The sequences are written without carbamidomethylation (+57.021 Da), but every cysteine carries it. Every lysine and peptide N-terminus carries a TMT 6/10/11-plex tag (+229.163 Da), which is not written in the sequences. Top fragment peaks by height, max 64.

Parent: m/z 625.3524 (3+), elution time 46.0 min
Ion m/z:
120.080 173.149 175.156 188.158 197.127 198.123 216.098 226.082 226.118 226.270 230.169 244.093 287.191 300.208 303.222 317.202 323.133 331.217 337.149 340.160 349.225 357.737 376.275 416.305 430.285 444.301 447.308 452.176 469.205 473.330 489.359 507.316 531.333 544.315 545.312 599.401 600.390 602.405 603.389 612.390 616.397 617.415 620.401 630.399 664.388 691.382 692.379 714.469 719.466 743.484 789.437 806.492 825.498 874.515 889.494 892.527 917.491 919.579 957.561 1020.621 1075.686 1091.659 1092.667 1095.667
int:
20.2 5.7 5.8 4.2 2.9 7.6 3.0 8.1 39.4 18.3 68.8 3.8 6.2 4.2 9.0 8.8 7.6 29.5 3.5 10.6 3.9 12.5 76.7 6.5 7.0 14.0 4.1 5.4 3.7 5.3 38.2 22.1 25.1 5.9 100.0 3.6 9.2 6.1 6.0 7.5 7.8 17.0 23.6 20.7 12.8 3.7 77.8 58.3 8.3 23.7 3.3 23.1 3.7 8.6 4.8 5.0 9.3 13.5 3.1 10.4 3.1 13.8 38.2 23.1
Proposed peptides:
1) SLDFPQNEPQIK, probability 0.99
Mods: only the fixed ones; Molecular formula: C79[13C]8H138N18[15N]2O25; Matched intensity: 58%; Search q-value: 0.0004; From protein: Serum response factor-binding protein 1 (SRFBP1, Q8NEF9); Position in protein: 367-378; Protein's organism: Homo sapiens; Neutral mass: 1873.035 Da
Ions assigned:
ion	m/z
imm(F)	120.080
int. PQ-CO	198.123
int. NE-CO	216.098
int. NE-H2O	226.082
int. PQ	226.118
tag ion	230.169
int. NE	244.093
b1	317.202
int. PQN	340.160
y4-NH3²⁺	349.225
y4²⁺	357.737
y1	376.275
b2	430.285
int. PQNE	469.205
y2	489.359
b3	545.312
y3-NH3	600.390
y3	617.415
a4	664.388
b4	692.379
y4	714.469
b5	789.437
y5-H2O	825.498
a6	889.494
b6	917.491
y6	957.561

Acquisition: Species sampled: Homo sapiens. The sample: strain: SaOS-2; material: osteosarcoma cells; tmt mix: MST4 overexpression and empty vector control, three replicates each. Digestion enzyme: trypsin. Fragmentation by HCD; spectra measured on Orbitrap Fusion.